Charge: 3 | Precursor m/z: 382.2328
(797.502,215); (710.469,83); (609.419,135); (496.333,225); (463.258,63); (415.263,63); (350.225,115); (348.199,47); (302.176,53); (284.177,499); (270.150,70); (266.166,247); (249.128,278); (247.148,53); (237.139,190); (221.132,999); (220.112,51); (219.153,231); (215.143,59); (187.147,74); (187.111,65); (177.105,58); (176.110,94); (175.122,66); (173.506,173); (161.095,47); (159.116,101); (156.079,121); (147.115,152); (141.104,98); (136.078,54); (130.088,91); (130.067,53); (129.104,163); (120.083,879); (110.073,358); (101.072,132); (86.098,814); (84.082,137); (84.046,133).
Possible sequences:
1. TFVSTLLVHK 99%
PTMs: none; Formula: C54H89N13O14; Share of listed intensity explained: 84%; Bond coverage: 7 of 9; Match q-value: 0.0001; Source protein: Dethiobiotin synthetase (BIO4, P53630); Location: 26-35; Protein's organism: Saccharomyces cerevisiae; Neutral mass: 1143.677 Da
Annotated peaks: 147.115 y1, 284.177 y2, 496.333 y4, 609.419 y5, 710.469 y6, 797.502 y7, 249.128 b2, 348.199 b3, 129.104 y1-H2O, 130.088 y1-NH3, 266.166 y2-H2O, 221.132 a2, 159.116 int VS-CO, 187.111 int VS, 187.147 int TL-CO, 215.143 int TL, 219.153 int FV-CO, 237.139 int VH, 247.148 int FV, 302.176 int STL, 350.225 int LVH, 415.263 int STLL, 84.082 immonium K-NH3, 86.098 immonium L/I, 110.073 immonium H, 120.083 immonium F

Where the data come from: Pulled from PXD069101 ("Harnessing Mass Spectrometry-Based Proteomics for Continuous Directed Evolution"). The sample was taken from Saccharomyces cerevisiae. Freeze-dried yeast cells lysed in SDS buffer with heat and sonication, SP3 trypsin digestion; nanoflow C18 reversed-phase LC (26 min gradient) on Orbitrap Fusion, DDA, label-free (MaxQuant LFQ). Experimental condition: method: nano C18 LC, Orbitrap Fusion DDA, label-free. Protein digestion was performed with trypsin. The experiment used HCD for fragmentation.